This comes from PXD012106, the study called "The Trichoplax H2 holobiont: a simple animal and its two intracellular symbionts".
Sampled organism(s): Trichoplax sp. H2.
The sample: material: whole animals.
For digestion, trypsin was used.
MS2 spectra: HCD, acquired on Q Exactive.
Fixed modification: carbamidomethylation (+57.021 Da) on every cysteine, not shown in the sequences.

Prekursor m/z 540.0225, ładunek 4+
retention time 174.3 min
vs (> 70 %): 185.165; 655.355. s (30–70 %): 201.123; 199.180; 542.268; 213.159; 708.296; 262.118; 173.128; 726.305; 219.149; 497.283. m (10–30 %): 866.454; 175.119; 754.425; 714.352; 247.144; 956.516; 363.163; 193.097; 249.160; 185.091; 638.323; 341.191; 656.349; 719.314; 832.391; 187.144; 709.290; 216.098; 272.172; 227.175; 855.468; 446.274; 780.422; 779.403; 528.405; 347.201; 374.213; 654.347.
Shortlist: {"DSLHGDTIFNTTTVISNHGK": "highly likely, 90%"}
Calculated mass: 2156.0498 Da; Share of listed intensity explained: 30%; Backbone bonds with an ion: 7 of 19; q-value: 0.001; Protein match: Beta-ureidopropionase (TRIADDRAFT_26813, B3RYX4)
Ion assignments: 341.19 (y3) | 542.27 (y5) | 655.36 (y6) | 754.43 (y7) | 855.47 (y8) | 956.52 (y9) | 726.31 (b7) | 638.32 (y6-NH3) | 708.30 (b7-H2O) | 363.16 (int. FNT)